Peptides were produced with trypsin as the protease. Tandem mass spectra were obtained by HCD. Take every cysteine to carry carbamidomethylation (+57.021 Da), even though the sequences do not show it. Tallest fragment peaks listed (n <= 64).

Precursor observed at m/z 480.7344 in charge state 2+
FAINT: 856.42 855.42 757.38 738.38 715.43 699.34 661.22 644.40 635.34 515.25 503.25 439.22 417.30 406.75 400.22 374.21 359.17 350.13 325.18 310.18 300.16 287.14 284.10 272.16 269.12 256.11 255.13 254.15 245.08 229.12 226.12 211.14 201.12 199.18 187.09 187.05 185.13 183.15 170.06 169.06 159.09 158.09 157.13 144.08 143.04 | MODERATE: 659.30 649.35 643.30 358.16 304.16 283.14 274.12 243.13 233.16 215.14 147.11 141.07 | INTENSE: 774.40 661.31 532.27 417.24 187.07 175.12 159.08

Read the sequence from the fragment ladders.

The neutral mass is 959.454 Da for the 2+ precursor at m/z 480.7344.

y ions, from the C-terminus, starting at water plus a proton (19.018):
y1 175.12: +156.10 = R
y2 304.16: +129.04 = E
y3 417.24: +113.08 = L/I
y4 532.27: +115.03 = D
y5 661.31: +129.04 = E
y6 774.40: +113.09 = L/I
Delta (MH+ - last y): 186.06 = a gap that could be W, or A + D, or E + G

Stepping through the b ions from the N-terminus, beginning from a proton (1.007):
b ion 187.07: +186.06 = a gap that could be W, or A + D, or E + G
b ion 300.16: +113.09 = L/I

Together the steps give [gap 186.06]LEDLER, with each open stretch written as its mass. Mass does not tell L from I, so L stands for either.

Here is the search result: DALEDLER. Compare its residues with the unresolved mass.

186.06 = DA (calculated 186.064)
Calculated mass 959.456 Da; observed 959.454 Da.

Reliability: 0.99
Interpreted peaks: 157.13 internal AL-28, 158.09 y1-17, 159.08 a2, 169.06 b2-18, 175.12 y1, 185.13 internal AL, 187.07 b2, 201.12 internal DL-28, 215.14 internal LE-28, 229.12 internal DL, 243.13 internal LE, 245.08 internal ED, 272.16 a3, 287.14 y2-17, 300.16 b3, 304.16 y2, 358.16 internal LED, 400.22 y3-17, 417.24 y3, 515.25 y4-17, 532.27 y4, 643.30 y5-18, 661.31 y5, 757.38 y6-17, 774.40 y6